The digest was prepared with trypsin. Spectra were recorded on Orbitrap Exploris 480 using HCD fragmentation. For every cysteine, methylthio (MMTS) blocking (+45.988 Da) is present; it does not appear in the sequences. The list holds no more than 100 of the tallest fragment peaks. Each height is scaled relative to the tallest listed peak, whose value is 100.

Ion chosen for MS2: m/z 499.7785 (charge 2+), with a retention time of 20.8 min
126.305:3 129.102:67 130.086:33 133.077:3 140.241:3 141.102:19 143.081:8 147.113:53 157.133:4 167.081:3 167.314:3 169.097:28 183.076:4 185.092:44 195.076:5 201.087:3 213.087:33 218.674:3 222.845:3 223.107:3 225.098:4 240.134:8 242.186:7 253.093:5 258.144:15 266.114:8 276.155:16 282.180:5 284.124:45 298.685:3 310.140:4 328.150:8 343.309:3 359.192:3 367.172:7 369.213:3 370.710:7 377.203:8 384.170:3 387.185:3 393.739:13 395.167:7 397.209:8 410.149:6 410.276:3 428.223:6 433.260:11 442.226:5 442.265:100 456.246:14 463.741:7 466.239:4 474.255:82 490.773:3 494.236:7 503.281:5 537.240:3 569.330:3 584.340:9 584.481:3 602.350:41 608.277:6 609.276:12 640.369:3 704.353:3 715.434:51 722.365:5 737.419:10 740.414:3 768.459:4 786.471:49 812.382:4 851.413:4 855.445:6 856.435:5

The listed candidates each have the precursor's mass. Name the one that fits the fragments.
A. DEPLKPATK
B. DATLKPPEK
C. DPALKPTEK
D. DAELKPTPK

(C)

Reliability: very high
Fragment matches: 129.102 (y1-H2O) | 130.086 (y1-NH3) | 141.102 (int(PA-CO)) | 147.113 (y1) | 169.097 (int(PA)) | 185.092 (a2) | 195.076 (b2-H2O) | 213.087 (b2) | 242.186 (int(LK)) | 258.144 (y2-H2O) | 266.114 (b3-H2O) | 276.155 (y2) | 282.180 (int(PAL)) | 284.124 (b3) | 310.140 (int(PTE-H2O)) | 328.150 (int(PTE)) | 359.192 (y3-H2O) | 369.213 (a4) | 377.203 (y3) | 393.739 (y7²⁺) | 397.209 (b4) | 410.276 (int(PALK)) | 433.260 (y8-H2O²⁺) | 442.265 (y8²⁺) | 456.246 (y4-H2O) | 474.255 (y4) | 490.773 (parent-H2O²⁺) | 584.340 (y5-H2O) | 602.350 (y5) | 715.434 (y6) | 768.459 (y7-H2O) | 786.471 (y7)
Likely interfering peptide: AADHVNLEK (2+), giving 143.081 (b2) | 395.167 (b4) | 494.236 (b5) | 503.281 (y4) | 608.277 (b6)